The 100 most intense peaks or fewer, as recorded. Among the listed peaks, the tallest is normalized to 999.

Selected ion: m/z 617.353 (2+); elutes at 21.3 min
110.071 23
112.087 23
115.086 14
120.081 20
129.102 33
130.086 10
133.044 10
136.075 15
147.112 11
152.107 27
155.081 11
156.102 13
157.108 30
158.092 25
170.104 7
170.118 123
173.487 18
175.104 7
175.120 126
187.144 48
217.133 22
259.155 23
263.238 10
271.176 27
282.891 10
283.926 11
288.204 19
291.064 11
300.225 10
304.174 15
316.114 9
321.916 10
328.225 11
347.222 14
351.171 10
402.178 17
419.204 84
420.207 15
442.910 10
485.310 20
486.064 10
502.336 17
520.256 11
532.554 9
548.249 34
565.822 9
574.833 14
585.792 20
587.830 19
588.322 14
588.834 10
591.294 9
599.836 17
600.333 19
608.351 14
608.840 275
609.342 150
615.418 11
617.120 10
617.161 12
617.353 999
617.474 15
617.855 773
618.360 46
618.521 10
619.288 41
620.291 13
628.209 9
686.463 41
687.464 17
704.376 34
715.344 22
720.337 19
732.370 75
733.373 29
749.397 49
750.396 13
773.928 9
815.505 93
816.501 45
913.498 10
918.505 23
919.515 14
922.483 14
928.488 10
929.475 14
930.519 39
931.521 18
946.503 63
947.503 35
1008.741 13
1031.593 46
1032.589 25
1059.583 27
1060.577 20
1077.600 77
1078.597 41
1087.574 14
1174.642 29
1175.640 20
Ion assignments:
| m/z | ion |
|---|---|
| 617.353 | precursor^2 |
| 617.855 | precursor^2 iso1 |
| 608.840 | precursor-NH3^2 |
| 609.342 | precursor-NH3^2 iso1 |
| 175.120 | y1 |
| 815.505 | y6 |
| 419.204 | b3 |
| 1077.600 | y8 |
| 732.370 | b6 |
| 946.503 | b7 |
| 1031.593 | a8 |
| 618.360 | precursor^2 iso2 |
| 816.501 | y6 iso1 |
| 1078.597 | y8 iso1 |
| 686.463 | y5 |
| 619.288 | b5 |
| 930.519 | y7 |
| 947.503 | b7 iso1 |
| 548.249 | b4 |
| 704.376 | a6 |
| 157.108 | y1-H2O |
| 733.373 | b6 iso1 |
| 271.176 | y2-NH3 |
| 1059.583 | b8 |
| 158.092 | y1-NH3 |
| 1032.589 | a8 iso1 |
| 918.505 | a7 |
| 112.087 | Imm-R-NH3 |
| 715.344 | b6-NH3 |
| 485.310 | y3-NH3 |
| 120.081 | Imm-F |
| 288.204 | y2 |
| 931.521 | y7 iso1 |
| 402.178 | b3-NH3 |
| 502.336 | y3 |
| 687.464 | y5 iso1 |
| 420.207 | b3 iso1 |
| 304.174 | b2 |
| 929.475 | b7-NH3 |
| 608.351 | precursor-H2O^2 |
| 919.515 | a7 iso1 |
| 620.291 | b5 iso1 |
| 615.418 | y4 |
| 328.225 | internal IK(hib) |
| 520.256 | a4 |
| 913.498 | y7-NH3 |
| 928.488 | b7-H2O |
| 316.114 | internal DEA |
| 591.294 | a5 |
Shortlist:
* RFDEAIK(hib)LR (prob. 90%)
Explained intensity: 80%
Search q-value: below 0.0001
Protein's organism: Mus musculus
Stretches of unproven order: none

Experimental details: Sample origin: Mus musculus. Digestion enzyme: trypsin. The measurements used Q Exactive Plus as the mass spectrometer and HCD for fragmentation.